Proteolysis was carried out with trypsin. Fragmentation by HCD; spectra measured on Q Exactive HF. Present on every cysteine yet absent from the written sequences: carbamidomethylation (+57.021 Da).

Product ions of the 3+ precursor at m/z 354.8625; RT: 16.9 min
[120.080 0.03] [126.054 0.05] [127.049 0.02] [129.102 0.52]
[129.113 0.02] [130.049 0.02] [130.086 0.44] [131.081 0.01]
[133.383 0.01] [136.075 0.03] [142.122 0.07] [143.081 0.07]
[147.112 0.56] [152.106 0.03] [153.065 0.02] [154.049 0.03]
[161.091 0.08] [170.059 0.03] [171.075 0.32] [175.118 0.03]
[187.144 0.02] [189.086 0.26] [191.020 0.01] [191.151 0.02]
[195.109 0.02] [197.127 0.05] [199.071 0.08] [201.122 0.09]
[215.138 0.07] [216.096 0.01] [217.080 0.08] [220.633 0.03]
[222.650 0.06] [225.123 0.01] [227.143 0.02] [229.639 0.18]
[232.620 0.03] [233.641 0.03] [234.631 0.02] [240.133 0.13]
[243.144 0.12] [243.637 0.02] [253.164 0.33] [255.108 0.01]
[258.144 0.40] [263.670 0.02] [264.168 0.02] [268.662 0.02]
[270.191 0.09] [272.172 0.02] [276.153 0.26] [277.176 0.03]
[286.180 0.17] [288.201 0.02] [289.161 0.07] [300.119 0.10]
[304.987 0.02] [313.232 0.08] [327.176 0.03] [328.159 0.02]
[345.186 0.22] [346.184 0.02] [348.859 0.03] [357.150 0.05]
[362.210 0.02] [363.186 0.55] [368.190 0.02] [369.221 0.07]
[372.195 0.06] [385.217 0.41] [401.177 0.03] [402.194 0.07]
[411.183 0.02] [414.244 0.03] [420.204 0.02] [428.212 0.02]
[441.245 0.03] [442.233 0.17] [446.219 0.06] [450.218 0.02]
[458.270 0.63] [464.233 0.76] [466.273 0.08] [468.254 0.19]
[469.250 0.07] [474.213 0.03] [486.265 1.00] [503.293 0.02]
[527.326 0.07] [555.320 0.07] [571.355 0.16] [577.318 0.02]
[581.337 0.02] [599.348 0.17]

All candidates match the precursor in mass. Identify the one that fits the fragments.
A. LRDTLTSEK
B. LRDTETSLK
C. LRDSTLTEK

The answer is A.

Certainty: 0.99
Fragment matches:
mz,ion
486.265,b4
464.233,y4
458.270,a4
147.112,y1
363.186,y3
129.102,y1-H2O
130.086,y1-NH3
385.217,b3
258.144,y2-H2O
253.164,b2-NH3
171.075,int. TS-H2O
276.153,y2
189.086,int. TS
468.254,b4-H2O
599.348,b5
571.355,a5
270.191,b2
199.071,int. DT-H2O
161.091,int. TS-CO
217.080,int. DT
289.161,y5^2
215.138,int. TL
446.219,y4-H2O
197.127,int. TL-H2O
348.859,prec-H2O^3
232.620,y4^2
243.637,b4^2
187.144,int. TL-CO
129.113,imm(R)
368.190,b3-NH3
577.318,y5
581.337,b5-H2O
234.631,b4-H2O^2